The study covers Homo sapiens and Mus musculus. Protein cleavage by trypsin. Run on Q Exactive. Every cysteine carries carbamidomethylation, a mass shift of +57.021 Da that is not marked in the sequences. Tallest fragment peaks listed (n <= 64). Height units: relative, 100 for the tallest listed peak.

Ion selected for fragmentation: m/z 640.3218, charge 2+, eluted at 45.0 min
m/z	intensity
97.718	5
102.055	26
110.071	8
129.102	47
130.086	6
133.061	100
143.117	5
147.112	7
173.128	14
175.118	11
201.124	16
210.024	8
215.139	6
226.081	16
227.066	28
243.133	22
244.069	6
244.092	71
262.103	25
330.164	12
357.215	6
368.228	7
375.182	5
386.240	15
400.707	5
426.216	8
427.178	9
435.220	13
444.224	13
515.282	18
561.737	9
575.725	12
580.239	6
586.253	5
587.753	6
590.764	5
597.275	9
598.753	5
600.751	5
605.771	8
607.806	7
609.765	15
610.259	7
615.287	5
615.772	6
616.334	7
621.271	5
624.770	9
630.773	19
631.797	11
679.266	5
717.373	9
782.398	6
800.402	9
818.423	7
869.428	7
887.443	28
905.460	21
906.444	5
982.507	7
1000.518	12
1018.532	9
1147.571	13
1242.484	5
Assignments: 133.06: y_1 +N | 262.10: y_2 +E | 375.18: y_3 +L | 386.24: b_4 | 515.28: b_5 +E | 616.33: b_6 +T | 717.37: b_7 +T | 818.42: b_8 +T | 905.46: b_9 +S | 1018.53: b_10 +L | 1147.57: b_11 +E | 244.09: y_2-H2O | 368.23: b_4-H2O | 800.40: b_8-H2O | 400.71: b_8-H2O²⁺ | 887.44: b_9-H2O | 444.22: b_9-H2O²⁺ | 1000.52: b_10-H2O | 631.80: precursor-NH3²⁺ | 173.13: internal-SL-CO | 201.12: internal-SL | 215.14: internal-LE-CO | 243.13: internal-LE | 330.16: internal-VET | 357.22: internal-KVE | 102.06: E immonium
Peptide candidates:
#1 ASKVETTTSLEN (0.99)
Modified residues: none
Calculated monoisotopic mass: 1278.6303 Da
Precursor error: -1.0 ppm
Share of listed intensity explained: 58%
Cleavages seen: 8 of 11
Protein: Clustered mitochondria protein homolog (Cluh, Q5SW19)
Residues: 633-644
Protein's organism: Mus musculus
Observed mass: 1278.629 Da
Specificity: one end was not made by the enzyme